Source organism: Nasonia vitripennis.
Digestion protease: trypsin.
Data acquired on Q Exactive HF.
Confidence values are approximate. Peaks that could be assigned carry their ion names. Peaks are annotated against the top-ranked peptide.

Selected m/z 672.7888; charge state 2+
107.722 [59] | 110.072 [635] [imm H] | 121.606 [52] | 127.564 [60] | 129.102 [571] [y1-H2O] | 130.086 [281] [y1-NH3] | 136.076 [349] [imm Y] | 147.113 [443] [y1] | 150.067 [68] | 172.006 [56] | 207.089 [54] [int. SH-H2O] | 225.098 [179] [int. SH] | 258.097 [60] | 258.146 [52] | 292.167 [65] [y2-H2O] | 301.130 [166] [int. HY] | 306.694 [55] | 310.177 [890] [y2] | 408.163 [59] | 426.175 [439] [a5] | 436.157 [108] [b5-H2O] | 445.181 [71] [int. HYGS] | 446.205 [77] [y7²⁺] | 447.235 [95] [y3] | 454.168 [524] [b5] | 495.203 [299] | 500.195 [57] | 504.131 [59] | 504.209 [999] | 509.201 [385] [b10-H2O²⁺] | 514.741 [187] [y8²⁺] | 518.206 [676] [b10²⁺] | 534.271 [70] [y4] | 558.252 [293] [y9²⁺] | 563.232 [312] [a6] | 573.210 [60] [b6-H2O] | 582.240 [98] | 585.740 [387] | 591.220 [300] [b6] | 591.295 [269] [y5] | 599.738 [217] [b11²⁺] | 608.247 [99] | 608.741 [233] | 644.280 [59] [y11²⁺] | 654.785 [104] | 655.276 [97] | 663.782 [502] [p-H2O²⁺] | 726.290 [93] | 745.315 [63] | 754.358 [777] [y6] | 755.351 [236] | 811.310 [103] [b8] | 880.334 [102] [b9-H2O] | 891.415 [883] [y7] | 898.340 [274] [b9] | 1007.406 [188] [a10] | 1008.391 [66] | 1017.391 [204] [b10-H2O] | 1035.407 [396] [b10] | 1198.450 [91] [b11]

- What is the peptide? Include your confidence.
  {"GGDSHHYGSHYK": 0.99}

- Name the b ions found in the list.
  b5, b6, b8, b9, b10 and b11.

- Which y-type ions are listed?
  y1, y2, y3, y4, y5, y6, y7, y8, y9 and y11.

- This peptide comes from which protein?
  Uncharacterized protein (A0A7M7G0T6), residues 733 to 744.

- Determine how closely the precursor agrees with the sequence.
  The theoretical value, m/z 672.7894, yields a relative error of -0.9 ppm.